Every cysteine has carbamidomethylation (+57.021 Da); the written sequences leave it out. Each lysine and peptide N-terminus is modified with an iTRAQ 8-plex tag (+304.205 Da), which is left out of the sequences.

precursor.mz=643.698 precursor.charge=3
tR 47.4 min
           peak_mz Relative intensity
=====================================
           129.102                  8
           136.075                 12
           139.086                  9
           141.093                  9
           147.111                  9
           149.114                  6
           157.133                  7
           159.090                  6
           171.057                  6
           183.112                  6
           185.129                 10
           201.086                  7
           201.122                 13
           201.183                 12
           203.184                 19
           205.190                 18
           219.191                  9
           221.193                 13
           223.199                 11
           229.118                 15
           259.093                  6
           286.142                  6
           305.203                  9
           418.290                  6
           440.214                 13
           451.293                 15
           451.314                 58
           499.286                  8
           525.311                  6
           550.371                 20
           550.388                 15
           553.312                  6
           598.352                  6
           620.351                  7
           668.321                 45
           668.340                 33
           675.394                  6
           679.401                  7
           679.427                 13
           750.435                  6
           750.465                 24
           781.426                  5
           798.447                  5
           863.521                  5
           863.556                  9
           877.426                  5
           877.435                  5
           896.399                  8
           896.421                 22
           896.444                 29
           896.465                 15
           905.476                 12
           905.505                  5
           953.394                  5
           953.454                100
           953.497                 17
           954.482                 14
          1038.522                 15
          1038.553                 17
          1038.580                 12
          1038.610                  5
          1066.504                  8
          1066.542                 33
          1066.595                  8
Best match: SLDMDSIIAEVK, probability 0.99
Modified residues: only the fixed ones | Share of listed intensity explained: 30% | Bond coverage: 7 of 11 | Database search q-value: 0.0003 | Observed mass: 1928.072 Da | Order taken from the database: S1-D3, M4-S6
Labelled peaks: 451.314 = y1, 550.388 = y2, 679.427 = y3, 750.465 = y4, 863.556 = y5, 620.351 = b3, 953.454 = b6, 1066.542 = b7

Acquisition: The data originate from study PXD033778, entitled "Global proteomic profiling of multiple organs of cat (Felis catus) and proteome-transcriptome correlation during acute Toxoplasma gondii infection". Species: Felis catus. The sample: time: 7 days post-infection. The digest was prepared with trypsin. Data were collected on TripleTOF 5600.